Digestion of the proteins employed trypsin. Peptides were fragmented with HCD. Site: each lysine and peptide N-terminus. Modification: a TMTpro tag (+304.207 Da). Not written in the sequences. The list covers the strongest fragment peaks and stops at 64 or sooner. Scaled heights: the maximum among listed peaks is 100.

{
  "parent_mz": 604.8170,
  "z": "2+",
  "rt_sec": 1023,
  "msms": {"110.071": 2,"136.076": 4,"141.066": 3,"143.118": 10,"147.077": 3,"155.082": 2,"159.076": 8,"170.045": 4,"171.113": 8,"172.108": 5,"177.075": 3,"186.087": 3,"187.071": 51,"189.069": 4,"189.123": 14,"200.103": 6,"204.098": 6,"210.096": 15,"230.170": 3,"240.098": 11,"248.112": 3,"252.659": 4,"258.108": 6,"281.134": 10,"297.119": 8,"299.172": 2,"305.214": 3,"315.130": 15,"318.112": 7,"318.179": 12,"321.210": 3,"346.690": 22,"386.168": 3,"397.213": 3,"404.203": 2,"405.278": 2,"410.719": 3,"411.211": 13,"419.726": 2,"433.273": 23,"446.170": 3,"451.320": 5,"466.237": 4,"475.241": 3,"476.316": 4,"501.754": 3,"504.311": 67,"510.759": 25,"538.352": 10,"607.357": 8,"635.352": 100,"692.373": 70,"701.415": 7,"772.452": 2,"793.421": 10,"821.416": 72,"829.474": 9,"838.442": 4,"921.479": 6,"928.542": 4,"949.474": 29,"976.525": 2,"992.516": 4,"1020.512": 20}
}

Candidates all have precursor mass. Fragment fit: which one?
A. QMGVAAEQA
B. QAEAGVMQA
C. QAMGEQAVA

The answer is C.

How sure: almost certain
Assignments: 159.08 int. GE-CO | 171.11 y2-H2O | 172.11 int. QA-CO | 187.07 int. GE | 189.07 int. MG | 189.12 y2 | 200.10 int. QA | 240.10 int. EQ-H2O | 258.11 int. EQ | 297.12 int. GEQ-H2O | 299.17 int. QAV | 305.21 cleaved tag | 315.13 int. GEQ | 318.11 int. MGE | 386.17 int. GEQA | 405.28 a1 | 433.27 b1 | 446.17 int. MGEQ | 476.32 a2 | 504.31 b2 | 607.36 a3 | 635.35 b3 | 692.37 b4 | 793.42 a5 | 821.42 b5 | 921.48 a6 | 949.47 b6 | 992.52 a7 | 1020.51 b7